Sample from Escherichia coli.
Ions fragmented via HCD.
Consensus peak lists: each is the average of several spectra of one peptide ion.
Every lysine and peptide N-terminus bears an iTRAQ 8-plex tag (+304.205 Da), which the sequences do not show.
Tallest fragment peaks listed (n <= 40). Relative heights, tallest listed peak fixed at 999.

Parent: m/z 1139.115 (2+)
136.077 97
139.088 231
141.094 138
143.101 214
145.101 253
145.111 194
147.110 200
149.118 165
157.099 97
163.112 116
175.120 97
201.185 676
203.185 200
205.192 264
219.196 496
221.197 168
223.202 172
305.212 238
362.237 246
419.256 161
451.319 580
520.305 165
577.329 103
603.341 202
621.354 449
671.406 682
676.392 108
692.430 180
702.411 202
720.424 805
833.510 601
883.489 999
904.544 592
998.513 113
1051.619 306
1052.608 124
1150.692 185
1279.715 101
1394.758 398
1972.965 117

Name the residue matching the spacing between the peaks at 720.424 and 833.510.
Observed 113.086, residue mass 113.084, matched to leucine or isoleucine (L/I).

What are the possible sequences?
GGTTVIAFVEDPDGYK [secure, 99%]

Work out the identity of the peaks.
y5 at 883.49, b5 at 720.42, y3 at 671.41, b6 at 833.51, b7 at 904.54, y1 at 451.32, b4 at 621.35, b11 at 1394.76, b8 at 1051.62, b1 at 362.24, whole tag at 305.21, b4-H2O at 603.34, b5-H2O at 702.41, b9 at 1150.69, a5 at 692.43, b3 at 520.31, b2 at 419.26, b8 M+1 at 1052.61, y6 at 998.51, b10 at 1279.72, Imm-Y at 136.08